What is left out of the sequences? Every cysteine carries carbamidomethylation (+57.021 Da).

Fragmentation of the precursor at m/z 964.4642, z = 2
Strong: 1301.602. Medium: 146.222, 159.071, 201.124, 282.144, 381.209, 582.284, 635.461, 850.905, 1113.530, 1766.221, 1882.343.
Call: EVPTTVSTNTSSAAYANSK
Estimated confidence: uncertain
Fragment matches:
  201.124 a2
  582.284 y5
  1113.530 y11
  1301.602 y13

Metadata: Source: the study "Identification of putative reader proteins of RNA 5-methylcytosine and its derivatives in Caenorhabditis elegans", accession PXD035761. Sample organism: Caenorhabditis elegans. The sample: material: whole worm lysate, RNA bait pulldown; time: gravid adult; medium: NGM plates with E. coli HB101. The protease here was trypsin. The peptides were measured on Q Exactive. Charge deconvolution was applied to those fragments whose charge was readable.